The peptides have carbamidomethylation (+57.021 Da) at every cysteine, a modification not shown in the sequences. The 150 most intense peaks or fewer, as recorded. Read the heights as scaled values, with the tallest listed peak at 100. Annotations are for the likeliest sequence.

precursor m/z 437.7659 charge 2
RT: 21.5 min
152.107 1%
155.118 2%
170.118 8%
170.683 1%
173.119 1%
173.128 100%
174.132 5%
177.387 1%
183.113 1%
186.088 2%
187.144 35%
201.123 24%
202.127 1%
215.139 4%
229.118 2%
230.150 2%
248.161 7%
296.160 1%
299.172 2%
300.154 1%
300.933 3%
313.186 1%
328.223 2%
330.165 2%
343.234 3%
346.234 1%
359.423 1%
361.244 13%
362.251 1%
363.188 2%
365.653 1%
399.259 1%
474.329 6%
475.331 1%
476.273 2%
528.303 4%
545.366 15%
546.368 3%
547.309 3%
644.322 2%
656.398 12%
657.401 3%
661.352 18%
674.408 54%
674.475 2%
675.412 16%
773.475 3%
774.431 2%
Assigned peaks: 361.24 = y(2) +K(hib)K; 474.33 = y(3) +L; 545.37 = y(4) +A; 674.41 = y(5) +E; 773.48 = y(6) +V; 201.12 = b(2) +TV; 330.17 = b(3) +E; 343.23 = y(2)-18; 656.40 = y(5)-18; 183.11 = b(2)-18; 173.13 = a(2); 229.12 = int. VE; 300.15 = int. VEA; 328.22 = int. LK(hib); 399.26 = int. ALK(hib); 528.30 = int. EALK(hib); 174.13 = a(2) M+1; 202.13 = b(2) M+1; 362.25 = y(2) M+1; 475.33 = y(3) M+1; 546.37 = y(4) M+1; 657.40 = y(5)-18 M+1; 675.41 = y(5) M+1
Proposed peptides:
#1 TVEALK(hib)K - 80%
#2 TVEALKK(hib) - 10%

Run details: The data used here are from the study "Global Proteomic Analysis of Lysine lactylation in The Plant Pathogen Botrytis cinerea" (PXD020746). The sample: organism: Botrytis cinerea; strain: B05.10; material: mycelium; genotype: wild type; medium: YEPD; extract: anti-lactyllysine enriched tryptic peptides. The peptides come from proteins digested with trypsin. Which instrument and fragmentation? Q Exactive HF and HCD.